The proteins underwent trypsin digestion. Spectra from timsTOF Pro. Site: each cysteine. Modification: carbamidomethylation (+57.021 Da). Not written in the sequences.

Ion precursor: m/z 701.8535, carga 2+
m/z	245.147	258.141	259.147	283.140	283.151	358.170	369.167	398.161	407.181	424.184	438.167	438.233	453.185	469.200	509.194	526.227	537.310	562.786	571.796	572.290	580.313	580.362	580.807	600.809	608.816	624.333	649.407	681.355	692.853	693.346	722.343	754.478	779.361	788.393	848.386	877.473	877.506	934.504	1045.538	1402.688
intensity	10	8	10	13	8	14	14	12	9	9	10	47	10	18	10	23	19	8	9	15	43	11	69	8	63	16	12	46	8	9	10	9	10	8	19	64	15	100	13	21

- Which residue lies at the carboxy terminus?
  It is lysine (K).

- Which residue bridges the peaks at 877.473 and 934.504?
  Peak-to-peak difference 57.031; matches glycine (G), residue mass 57.021.

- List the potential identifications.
  DAGPQGPVGSVYQK
Probability: 99%

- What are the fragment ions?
  258.141 is y2-NH3; 283.140 is internal GPQ; 438.233 is y3; 469.200 is b5; 509.194 is b6-NH3; 526.227 is b6; 537.310 is y4; 571.796 is y11-NH3++; 580.313 is y11++; 608.816 is y12++; 624.333 is y5; 681.355 is y6; 692.853 is parent-H2O++; 693.346 is parent-NH3++; 722.343 is b8; 779.361 is b9; 848.386 is b10-H2O; 877.473 is y8; 934.504 is y9; 1045.538 is y10-NH3; 1402.688 is parent